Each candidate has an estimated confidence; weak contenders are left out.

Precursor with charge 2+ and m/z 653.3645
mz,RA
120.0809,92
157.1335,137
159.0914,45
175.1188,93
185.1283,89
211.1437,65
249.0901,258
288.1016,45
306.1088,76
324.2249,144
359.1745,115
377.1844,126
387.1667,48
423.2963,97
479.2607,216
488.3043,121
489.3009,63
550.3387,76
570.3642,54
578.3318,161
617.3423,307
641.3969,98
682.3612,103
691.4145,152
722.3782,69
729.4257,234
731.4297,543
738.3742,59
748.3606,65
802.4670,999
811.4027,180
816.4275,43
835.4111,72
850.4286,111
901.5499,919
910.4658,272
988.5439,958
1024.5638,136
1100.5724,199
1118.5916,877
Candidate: M(+15.99)TGVPLLVFANK
Conf.: secure, 99%
Mods: oxidation on M1
Elemental formula: C60H100N14O16S
Calculated mass: 1304.7162 Da
Mass error: -1.4 ppm
Protein: ADP-ribosylation factor-like protein 3 (PPAR00522_LOCUS6771, A0A7S0YB38)
Residues: 115-126
Fragment matches:
479.2607: y4
578.3318: y5
691.4145: y6
901.5499: y8
249.0901: b2
306.1088: b3
288.1016: b3-H2O
387.1667: b4-H2O
423.2963: VPLL internal
570.3642: PLLVF internal
641.3969: PLLVFA internal
120.0809: imm F

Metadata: The sample was prepared from Polytomella sp. SAG 198.80. Experimental condition: strain: SAG 198.80; material: cells; medium: HBP medium with butyrate (1 gC/L); time: exponential growth phase. The sample was digested using trypsin. Instrument of acquisition: Q Exactive HF.